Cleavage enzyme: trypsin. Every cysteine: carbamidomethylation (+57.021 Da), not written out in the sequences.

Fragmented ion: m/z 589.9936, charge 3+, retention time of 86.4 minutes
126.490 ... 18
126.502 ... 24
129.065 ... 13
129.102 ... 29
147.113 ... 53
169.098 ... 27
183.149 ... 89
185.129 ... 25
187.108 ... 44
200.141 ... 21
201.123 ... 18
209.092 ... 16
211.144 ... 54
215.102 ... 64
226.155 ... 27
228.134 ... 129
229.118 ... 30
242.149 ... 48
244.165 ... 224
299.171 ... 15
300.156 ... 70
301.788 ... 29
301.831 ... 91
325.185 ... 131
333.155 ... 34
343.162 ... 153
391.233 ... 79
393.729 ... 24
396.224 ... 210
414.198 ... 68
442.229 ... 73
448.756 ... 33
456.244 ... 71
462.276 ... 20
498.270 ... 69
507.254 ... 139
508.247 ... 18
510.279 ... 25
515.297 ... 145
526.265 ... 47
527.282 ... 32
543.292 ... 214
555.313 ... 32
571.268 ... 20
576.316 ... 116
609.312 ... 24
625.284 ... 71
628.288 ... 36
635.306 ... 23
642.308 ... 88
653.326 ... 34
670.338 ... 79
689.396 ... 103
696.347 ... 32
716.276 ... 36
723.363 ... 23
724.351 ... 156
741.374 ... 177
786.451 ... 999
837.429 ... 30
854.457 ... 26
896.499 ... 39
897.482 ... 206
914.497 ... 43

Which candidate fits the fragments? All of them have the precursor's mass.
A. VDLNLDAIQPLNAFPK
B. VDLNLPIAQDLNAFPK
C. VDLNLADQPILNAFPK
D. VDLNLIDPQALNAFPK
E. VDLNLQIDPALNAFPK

A; VDLNLDAIQPLNAFPK. Number of matched b and y ions: 15 for A, 9 for B, 10 for C, 9 for D and 9 for E.

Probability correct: 99%
Ions assigned:
ion	m/z
y1-H2O	129.102
y1	147.113
internal PL-CO	183.149
internal AI	185.129
a2	187.108
internal LN-CO	200.141
internal DL-CO	201.123
internal PL	211.144
b2	215.102
y2-H2O	226.155
internal LN	228.134
internal DL	229.118
internal IQ	242.149
y2	244.165
internal LNA	299.171
internal LDA	300.156
internal PLN	325.185
internal NAF	333.155
internal DLN	343.162
y3	391.233
y7++	393.729
internal PLNA	396.224
internal NLDA	414.198
b4	442.229
internal DLNL	456.244
y4	462.276
internal PLNAF	543.292
b5	555.313
y5	576.316
b6	670.338
y6	689.396
b7-H2O	723.363
b7-NH3	724.351
b7	741.374
y7	786.451
b8-NH3	837.429
b8	854.457
y8-NH3	897.482
y8	914.497